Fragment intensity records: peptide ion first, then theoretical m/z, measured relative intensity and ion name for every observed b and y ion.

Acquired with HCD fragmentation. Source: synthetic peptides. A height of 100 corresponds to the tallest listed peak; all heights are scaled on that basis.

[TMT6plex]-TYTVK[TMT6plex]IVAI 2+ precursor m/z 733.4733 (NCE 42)
```
526.331[100] b5++
582.873[58] b6++
595.329[45] b3
331.218[40] b1
694.397[34] b4
494.281[28] b2
632.407[24] b7++
772.549[13] y5
667.926[8] b8++
871.618[4] y6
1135.729[4] y8
203.139[3] y2
972.665[3] y7
132.102[2] y1
1051.655[2] b5
```

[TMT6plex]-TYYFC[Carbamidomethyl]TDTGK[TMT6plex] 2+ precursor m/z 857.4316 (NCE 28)
```
534.345[100] y3
1180.518[50] b7
657.345[47] b3
331.218[43] b1
1057.519[41] y7
910.450[39] y6
494.281[38] b2
804.413[31] b4
1220.582[25] y8
750.419[22] y5
1383.645[20] y9
649.372[18] y4
433.297[17] y2
376.276[12] y1
964.444[12] b5
1281.566[8] b8
1065.491[6] b6
1338.587[5] b9
```

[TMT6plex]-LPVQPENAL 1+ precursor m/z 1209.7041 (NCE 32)
```
667.434[100] b4
343.254[75] b1
543.277[45] y5
539.375[38] b3
867.457[21] y8
1007.572[11] b7
440.307[10] b2
1078.609[10] b8
893.529[9] b6
671.336[6] y6
317.182[3] y3
764.487[1] b5
```